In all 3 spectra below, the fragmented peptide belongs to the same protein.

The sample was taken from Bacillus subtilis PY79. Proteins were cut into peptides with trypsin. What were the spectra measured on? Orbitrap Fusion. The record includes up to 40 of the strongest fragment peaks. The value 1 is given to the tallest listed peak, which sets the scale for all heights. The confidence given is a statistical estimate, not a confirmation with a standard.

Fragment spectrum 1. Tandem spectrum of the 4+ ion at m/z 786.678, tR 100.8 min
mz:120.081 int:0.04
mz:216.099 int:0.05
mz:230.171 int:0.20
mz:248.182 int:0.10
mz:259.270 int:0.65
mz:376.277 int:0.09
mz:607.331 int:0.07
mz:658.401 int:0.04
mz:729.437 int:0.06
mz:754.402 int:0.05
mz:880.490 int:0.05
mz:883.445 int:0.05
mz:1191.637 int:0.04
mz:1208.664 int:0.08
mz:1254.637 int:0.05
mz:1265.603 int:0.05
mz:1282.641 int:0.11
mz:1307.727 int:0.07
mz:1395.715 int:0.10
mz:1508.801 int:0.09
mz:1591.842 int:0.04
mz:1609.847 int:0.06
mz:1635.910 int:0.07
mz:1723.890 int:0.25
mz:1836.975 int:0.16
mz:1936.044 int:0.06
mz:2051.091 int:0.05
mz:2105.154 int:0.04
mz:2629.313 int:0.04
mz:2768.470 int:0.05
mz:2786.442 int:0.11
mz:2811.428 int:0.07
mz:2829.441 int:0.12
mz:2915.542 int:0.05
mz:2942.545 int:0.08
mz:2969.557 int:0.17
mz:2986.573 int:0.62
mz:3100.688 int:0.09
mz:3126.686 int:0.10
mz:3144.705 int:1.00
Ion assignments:
| m/z | ion |
|---|---|
| 120.08 | imm(F) |
| 230.17 | cleaved tag |
| 376.28 | y1 |
| 607.33 | b3 |
| 754.40 | b4 |
| 880.49 | y5 |
| 883.45 | b5 |
| 1191.64 | y8-NH3 |
| 1208.66 | y8 |
| 1254.64 | a8 |
| 1265.60 | b8-NH3 |
| 1282.64 | b8 |
| 1307.73 | y9 |
| 1395.72 | b9 |
| 1508.80 | b10 |
| 1591.84 | b11-H2O |
| 1609.85 | b11 |
| 1635.91 | y12 |
| 1723.89 | b12 |
| 1836.98 | b13 |
| 1936.04 | b14 |
| 2105.15 | y16 |
Proposed peptides:
1. (tmt)-FTEFERNELITNLVNTLSTC(cam)RK(tmt): confident, 99%

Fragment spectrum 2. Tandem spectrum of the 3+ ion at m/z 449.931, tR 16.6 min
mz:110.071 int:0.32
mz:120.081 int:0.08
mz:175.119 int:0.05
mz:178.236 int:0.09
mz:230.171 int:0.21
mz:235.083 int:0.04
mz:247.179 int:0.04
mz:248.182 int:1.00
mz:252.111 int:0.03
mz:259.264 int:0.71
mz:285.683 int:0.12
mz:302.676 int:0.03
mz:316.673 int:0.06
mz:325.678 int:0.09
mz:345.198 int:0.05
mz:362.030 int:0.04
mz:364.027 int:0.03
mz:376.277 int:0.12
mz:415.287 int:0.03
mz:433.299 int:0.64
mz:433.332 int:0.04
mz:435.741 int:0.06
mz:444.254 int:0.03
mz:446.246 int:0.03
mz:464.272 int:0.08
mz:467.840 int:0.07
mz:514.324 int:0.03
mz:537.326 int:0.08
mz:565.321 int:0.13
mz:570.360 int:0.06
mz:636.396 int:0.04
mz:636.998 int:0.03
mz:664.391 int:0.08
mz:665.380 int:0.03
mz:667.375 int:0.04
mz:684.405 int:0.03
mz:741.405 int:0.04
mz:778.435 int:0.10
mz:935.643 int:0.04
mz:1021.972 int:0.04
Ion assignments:
| m/z | ion |
|---|---|
| 110.07 | imm(H) |
| 120.08 | imm(F) |
| 230.17 | cleaved tag |
| 285.68 | y3^2 |
| 376.28 | y1 |
| 415.29 | y2-H2O |
| 433.30 | y2 |
| 444.25 | precursor-NH3^3 |
| 464.27 | b2 |
| 537.33 | a3 |
| 565.32 | b3 |
| 570.36 | y3 |
| 636.40 | a4 |
| 664.39 | b4 |
| 667.38 | y4-NH3 |
| 684.41 | y4 |
| 778.44 | b5 |
Proposed peptides:
1. (tmt)-FSTVNHGK(tmt): confident, 99%

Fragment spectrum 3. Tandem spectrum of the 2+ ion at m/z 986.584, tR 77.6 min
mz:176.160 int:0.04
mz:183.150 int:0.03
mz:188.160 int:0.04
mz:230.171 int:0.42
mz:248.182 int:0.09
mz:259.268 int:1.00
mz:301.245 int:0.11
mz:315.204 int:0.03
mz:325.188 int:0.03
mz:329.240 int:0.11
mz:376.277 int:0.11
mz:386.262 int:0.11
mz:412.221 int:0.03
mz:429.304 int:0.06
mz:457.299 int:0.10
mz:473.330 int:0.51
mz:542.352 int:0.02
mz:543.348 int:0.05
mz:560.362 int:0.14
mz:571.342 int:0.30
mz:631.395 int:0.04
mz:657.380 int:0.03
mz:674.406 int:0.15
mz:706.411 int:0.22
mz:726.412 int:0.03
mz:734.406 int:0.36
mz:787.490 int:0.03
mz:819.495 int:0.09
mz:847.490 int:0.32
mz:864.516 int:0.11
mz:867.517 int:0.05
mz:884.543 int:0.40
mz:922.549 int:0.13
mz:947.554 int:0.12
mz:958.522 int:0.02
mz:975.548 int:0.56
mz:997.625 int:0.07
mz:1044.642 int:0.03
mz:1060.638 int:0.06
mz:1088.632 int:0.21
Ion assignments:
| m/z | ion |
|---|---|
| 230.17 | cleaved tag |
| 301.25 | a1 |
| 325.19 | internal PIN |
| 329.24 | b1 |
| 376.28 | y1 |
| 386.26 | b2 |
| 412.22 | internal PINS |
| 429.30 | a3 |
| 457.30 | b3 |
| 473.33 | y2 |
| 542.35 | y3-H2O |
| 543.35 | a4 |
| 560.36 | y3 |
| 571.34 | b4 |
| 657.38 | y4-NH3 |
| 674.41 | y4 |
| 706.41 | a5 |
| 734.41 | b5 |
| 787.49 | y5 |
| 819.50 | a6 |
| 847.49 | b6 |
| 867.52 | y6-NH3 |
| 884.54 | y6 |
| 947.55 | a7 |
| 958.52 | b7-NH3 |
| 975.55 | b7 |
| 997.63 | y7 |
| 1060.64 | a8 |
| 1088.63 | b8 |
Proposed peptides:
1. (tmt)-VGANYLQLPINSPK(tmt): confident, 99%

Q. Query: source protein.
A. Catalase X (katX, P94377).

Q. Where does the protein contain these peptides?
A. FSTVNHGK (126-133), VGANYLQLPINSPK (379-392), FTEFERNELITNLVNTLSTCRK (467-488).

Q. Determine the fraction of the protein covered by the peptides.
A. Coverage by residue: 44 of 547 (8%).